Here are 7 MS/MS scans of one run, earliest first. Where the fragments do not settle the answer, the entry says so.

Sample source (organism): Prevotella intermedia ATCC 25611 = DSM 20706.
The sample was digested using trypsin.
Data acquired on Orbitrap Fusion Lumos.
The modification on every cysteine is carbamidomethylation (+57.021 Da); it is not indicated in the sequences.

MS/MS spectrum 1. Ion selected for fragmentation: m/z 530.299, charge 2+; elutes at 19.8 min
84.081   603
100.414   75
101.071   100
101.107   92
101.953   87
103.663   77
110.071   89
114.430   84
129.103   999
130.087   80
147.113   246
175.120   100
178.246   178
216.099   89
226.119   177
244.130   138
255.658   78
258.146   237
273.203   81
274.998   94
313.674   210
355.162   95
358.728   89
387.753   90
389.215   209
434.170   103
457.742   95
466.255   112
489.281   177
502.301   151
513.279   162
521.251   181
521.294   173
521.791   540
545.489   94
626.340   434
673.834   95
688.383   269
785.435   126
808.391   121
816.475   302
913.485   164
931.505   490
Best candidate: KDKWLNQK
Chance of being right: 99%
Precursor neutral mass: 1058.583 Da
Assigned peaks:
ion	m/z
y1 +K	147.11
y3 +NQ	389.22
y4 +L	502.30
y5 +W	688.38
y6 +K	816.48
y7 +D	931.51
y7^2+	466.26
b2 +KD	244.13
b6	785.44
b7 +Q	913.49
y1-H2O	129.10
y1-NH3	130.09
y2-NH3	258.15
y7-NH3^2+	457.74
b2-H2O	226.12
a1	101.11
p-H2O^2+	521.29
p-NH3^2+	521.79
imm. K-NH3	84.08
imm. Q	101.07

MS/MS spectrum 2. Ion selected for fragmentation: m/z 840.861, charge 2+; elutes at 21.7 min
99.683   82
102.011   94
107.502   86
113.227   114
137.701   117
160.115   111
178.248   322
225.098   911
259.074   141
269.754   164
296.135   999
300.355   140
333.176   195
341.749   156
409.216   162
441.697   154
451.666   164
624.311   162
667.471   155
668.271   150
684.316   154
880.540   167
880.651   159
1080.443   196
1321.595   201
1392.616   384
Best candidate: SHAIQM(ox)EYEQDGEK
Chance of being right: 90%
Precursor neutral mass: 1679.707 Da
Assigned peaks:
ion	m/z
y3 +GEK	333.18
b2 +SH	225.10
b3 +A	296.14
b4 +I	409.22
b6 +QM(ox)	684.32
y9-CH4SO	1080.44
y11-CH4SO	1321.60
y12-CH4SO	1392.62

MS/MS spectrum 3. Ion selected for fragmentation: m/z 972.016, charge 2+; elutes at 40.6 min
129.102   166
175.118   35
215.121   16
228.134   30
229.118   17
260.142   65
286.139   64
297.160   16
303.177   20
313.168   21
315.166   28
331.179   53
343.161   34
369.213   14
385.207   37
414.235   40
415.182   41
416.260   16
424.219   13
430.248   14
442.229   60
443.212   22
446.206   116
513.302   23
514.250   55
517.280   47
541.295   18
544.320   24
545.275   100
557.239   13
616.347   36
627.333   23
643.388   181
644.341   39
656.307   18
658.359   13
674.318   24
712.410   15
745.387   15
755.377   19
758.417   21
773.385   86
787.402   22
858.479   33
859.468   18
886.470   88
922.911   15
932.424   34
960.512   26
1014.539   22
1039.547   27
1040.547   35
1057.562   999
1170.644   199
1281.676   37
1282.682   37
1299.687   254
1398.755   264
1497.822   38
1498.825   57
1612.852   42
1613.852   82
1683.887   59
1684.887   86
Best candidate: MKADVVEIPTTDVQLGAR
Chance of being right: 99%
Precursor neutral mass: 1942.017 Da
Assigned peaks:
ion	m/z
y1 +R	175.12
y3 +GA	303.18
y4 +L	416.26
y5 +Q	544.32
y6 +V	643.39
y7 +D	758.42
y8 +T	859.47
y9 +T	960.51
y10 +P	1057.56
y11 +I	1170.64
y12 +E	1299.69
y13 +V	1398.76
y14 +V	1497.82
y15 +D	1612.85
y16 +A	1683.89
b2 +MK	260.14
b3 +A	331.18
b4 +D	446.21
b5 +V	545.28
b6 +V	644.34
b7 +E	773.39
b8 +I	886.47
y10-H2O	1039.55
y12-H2O	1281.68
b3-H2O	313.17
b7-H2O	755.38
a5	517.28
a6	616.35
a7	745.39
a8	858.48
int VQ	228.13
int VE	229.12
int ADV	286.14
int KAD	315.17
int DVQ	343.16
int ADVV	385.21
int KADV	414.24
int PTTD	415.18
int DVVE	443.21
int PTTDV	514.25
y10-H2O isotope	1040.55
y12-H2O isotope	1282.68
y14 isotope	1498.83
y16 isotope	1684.89

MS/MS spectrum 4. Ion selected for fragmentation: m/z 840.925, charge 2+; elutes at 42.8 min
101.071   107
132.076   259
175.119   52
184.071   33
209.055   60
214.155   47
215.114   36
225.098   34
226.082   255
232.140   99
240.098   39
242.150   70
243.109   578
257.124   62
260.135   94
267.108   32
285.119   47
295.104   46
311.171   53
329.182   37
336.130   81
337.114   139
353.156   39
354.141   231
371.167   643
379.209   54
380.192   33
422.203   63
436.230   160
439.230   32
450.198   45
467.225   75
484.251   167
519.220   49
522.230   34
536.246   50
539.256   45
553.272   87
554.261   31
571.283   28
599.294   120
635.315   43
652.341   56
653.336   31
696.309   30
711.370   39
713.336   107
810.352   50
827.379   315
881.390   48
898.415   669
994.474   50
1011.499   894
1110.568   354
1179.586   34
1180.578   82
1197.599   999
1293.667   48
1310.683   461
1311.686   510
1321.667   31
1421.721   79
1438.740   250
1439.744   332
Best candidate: NQQLSVLANNYGFGR
Chance of being right: 99%
Precursor neutral mass: 1679.835 Da
Assigned peaks:
ion	m/z
y1 +R	175.12
y2 +G	232.14
y3 +F	379.21
y4 +G	436.23
y5 +Y	599.29
y6 +N	713.34
y7 +N	827.38
y8 +A	898.42
y9 +L	1011.50
y10 +V	1110.57
y11 +S	1197.60
y12 +L	1310.68
y13 +Q	1438.74
b2 +NQ	243.11
b3 +Q	371.17
b4 +L	484.25
b5 +S	571.28
y6-NH3	696.31
y7-NH3	810.35
y8-NH3	881.39
y9-NH3	994.47
y11-H2O	1179.59
y11-NH3	1180.58
y12-NH3	1293.67
y13-NH3	1421.72
b2-H2O	225.10
b2-NH3	226.08
b3-H2O	353.16
b3-NH3	354.14
b4-NH3	467.23
b5-H2O	553.27
b5-NH3	554.26
b6-H2O	652.34
a2	215.11
int QL-CO	214.16
int QL	242.15
int QQ	257.12
int QLS-H2O	311.17
int QLS	329.18
imm. Q	101.07
y12 isotope	1311.69
y13 isotope	1439.74

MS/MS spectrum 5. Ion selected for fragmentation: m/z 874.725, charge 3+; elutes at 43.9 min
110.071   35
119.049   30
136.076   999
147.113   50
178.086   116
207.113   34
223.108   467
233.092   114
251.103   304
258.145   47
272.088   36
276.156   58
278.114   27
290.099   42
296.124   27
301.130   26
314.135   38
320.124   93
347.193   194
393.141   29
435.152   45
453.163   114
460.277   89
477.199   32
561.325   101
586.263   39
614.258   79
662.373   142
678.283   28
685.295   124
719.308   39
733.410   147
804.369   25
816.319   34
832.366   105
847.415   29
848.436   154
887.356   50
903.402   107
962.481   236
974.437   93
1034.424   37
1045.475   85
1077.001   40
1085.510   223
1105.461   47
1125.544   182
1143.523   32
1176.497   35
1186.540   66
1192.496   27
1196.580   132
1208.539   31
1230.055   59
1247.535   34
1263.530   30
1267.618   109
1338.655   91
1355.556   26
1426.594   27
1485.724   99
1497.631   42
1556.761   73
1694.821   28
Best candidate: YSSDPSEYHAFAAAYNDATTIAEK
Chance of being right: 99%
Precursor neutral mass: 2621.153 Da
Assigned peaks:
ion	m/z
y1 +K	147.11
y2 +E	276.16
y3 +A	347.19
y4 +I	460.28
y5 +T	561.33
y6 +T	662.37
y7 +A	733.41
y8 +D	848.44
y9 +N	962.48
y10 +Y	1125.54
y11 +A	1196.58
y12 +A	1267.62
y13 +A	1338.66
y14 +F	1485.72
y15 +A	1556.76
y16^2+ +H	847.42
y20^2+	1085.51
y22^2+ +SD	1186.54
y23^2+ +S	1230.06
b2 +YS	251.10
b4 +SD	453.16
b12	1355.56
b12^2+	678.28
b13 +A	1426.59
b14 +A	1497.63
y2-H2O	258.15
y20-NH3^2+	1077.00
b2-H2O	233.09
b3-H2O	320.12
b4-H2O	435.15
a2	223.11
int SSD-H2O	272.09
int YN	278.11
int SSD	290.10
int PSE-H2O	296.12
int YH	301.13
int PSE	314.14
int YND	393.14
int PSEY	477.20
int PSEYH	614.26
int PSEYHA	685.30
imm. H	110.07
imm. Y	136.08

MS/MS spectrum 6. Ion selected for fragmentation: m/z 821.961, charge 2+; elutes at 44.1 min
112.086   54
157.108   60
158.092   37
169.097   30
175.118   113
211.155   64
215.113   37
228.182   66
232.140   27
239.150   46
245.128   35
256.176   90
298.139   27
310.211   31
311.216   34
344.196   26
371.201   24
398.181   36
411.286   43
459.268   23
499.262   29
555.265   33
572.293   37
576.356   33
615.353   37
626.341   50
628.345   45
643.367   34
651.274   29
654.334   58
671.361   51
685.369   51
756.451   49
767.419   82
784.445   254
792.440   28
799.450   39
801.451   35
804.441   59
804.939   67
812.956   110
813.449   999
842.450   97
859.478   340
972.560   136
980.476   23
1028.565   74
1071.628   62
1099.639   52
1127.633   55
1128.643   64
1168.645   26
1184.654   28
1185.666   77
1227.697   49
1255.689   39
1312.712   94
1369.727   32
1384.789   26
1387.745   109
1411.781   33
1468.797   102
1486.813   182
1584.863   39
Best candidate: RVNVPFAFPLNVNR
Chance of being right: 70%
Competing matches: other, probability 30%
Precursor neutral mass: 1641.907 Da
Assigned peaks:
ion	m/z
y1 +R	175.12
y5	615.35
y7 +FP	859.48
y12	1387.75
y13 +V	1486.81
b2 +RV	256.18
b7	784.45
b9 +FP	1028.57
b11 +LN	1255.69
b11^2+	628.35
b13 +VN	1468.80
y1-H2O	157.11
y1-NH3	158.09
y3-NH3	371.20
y7-NH3	842.45
b2-NH3	239.15
b7-NH3	767.42
a2	228.18
a7	756.45
a11	1227.70
p-H2O^2+	812.96
p-NH3^2+	813.45
int PF	245.13
int VPF	344.20
imm. R-NH3	112.09

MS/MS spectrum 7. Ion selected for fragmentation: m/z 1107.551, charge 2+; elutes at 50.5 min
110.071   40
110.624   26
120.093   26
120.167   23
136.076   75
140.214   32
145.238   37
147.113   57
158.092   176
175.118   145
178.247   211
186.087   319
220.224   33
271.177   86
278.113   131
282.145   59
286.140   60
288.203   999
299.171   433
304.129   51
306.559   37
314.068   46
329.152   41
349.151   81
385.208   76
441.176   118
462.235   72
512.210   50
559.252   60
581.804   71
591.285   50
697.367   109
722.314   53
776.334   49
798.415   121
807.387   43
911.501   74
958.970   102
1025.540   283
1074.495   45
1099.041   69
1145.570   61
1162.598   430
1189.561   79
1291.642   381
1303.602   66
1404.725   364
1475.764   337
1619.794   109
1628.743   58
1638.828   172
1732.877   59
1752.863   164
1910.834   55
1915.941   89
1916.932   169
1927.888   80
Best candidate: NAIYNYALEHNLTFFDIR
Chance of being right: 99%
Precursor neutral mass: 2213.087 Da
Assigned peaks:
ion	m/z
y1 +R	175.12
y2 +I	288.20
y5 +FFD	697.37
y6 +T	798.42
y7 +L	911.50
y8 +N	1025.54
y9 +H	1162.60
y9^2+	581.80
y10 +E	1291.64
y11 +L	1404.73
y12 +A	1475.76
y13 +Y	1638.83
y14 +N	1752.86
y15 +Y	1915.94
b2 +NA	186.09
b3 +I	299.17
b4 +Y	462.24
b10	1189.56
b11 +N	1303.60
y9-NH3	1145.57
b3-NH3	282.15
b5-NH3	559.25
b6-NH3	722.31
a2	158.09
a3	271.18
p-NH3^2+	1099.04
int YN	278.11
int NYA	349.15
int YNY	441.18
int YNYA	512.21
imm. H	110.07
imm. Y	136.08
y15 isotope	1916.93